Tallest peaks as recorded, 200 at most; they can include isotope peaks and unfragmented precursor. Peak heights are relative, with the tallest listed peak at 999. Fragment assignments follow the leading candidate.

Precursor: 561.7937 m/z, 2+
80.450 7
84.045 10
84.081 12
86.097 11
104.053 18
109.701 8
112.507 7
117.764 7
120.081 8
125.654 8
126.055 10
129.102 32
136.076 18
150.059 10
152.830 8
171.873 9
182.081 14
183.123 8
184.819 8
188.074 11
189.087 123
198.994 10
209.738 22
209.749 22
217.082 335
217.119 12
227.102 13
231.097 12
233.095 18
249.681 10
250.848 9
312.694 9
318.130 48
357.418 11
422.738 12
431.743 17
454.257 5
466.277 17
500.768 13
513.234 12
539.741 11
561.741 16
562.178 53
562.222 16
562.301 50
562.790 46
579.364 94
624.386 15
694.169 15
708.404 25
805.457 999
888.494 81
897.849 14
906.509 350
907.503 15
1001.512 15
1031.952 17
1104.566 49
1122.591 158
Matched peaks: [(182.081, "y1"), (466.277, "y3"), (579.364, "y4"), (708.404, "y5"), (805.457, "y6"), (906.509, "y7"), (217.082, "b2"), (318.130, "b3"), (888.494, "y7-H2O"), (189.087, "a2"), (227.102, "internal PE"), (231.097, "internal ET"), (624.386, "internal PEIRK"), (84.045, "immonium E-H2O"), (84.081, "immonium K-NH3"), (86.097, "immonium L/I"), (136.076, "immonium Y")]
Leading candidate: SETPEIRKY (near certain)
Modified residues: none
Theoretical neutral mass: 1121.5717 Da
Intensity explained: 73%
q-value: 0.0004
Taxon: Homo sapiens
Order not shown by the fragments: S1-E2, R7-K8

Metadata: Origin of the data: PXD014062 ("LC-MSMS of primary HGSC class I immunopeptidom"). The material is from Homo sapiens. The sample: material: ovarian tumor tissue; clinical group: high-grade serous ovarian carcinoma; extract: MHC class I immunoprecipitated peptides (W6/32). The peptides were measured without protease digestion. Which instrument? Q Exactive HF.